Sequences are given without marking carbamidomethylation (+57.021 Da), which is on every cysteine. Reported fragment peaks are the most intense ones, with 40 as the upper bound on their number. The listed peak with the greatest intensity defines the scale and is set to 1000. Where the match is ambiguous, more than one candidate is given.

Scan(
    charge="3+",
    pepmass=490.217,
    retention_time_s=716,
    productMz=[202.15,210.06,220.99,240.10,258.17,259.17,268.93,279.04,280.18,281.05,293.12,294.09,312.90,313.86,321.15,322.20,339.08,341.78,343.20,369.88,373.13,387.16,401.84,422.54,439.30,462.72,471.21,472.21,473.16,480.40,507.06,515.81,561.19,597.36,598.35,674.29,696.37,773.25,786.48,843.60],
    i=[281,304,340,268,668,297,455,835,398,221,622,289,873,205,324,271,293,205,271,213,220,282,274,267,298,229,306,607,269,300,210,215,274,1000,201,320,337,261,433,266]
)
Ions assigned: 202.15 -> b2; 339.08 -> b3; 387.16 -> b6++; 439.30 -> y3; 471.21 -> b8-H2O++; 480.40 -> b8++; 515.81 -> b9++; 597.36 -> y5; 598.35 -> y5 13C; 696.37 -> y6; 773.25 -> b6
Hits:
1) SNHHCHVSAYEK | 0.99
Elemental formula: C61H89N21O20S; Calculated mass: 1467.6313 Da; Intensity explained: 27%; Bond coverage: 6 of 11; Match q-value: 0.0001; Species: Homo sapiens; Observed mass: 1467.629 Da

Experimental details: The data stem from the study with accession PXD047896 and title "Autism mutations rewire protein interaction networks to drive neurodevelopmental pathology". The sample was prepared from Homo sapiens. Conditions of this sample: method: Orbitrap Fusion Lumos, label-free. The peptides come from proteins digested with trypsin. Fragment ions were generated by HCD. Fragment m/z values are accurate only to about 0.5.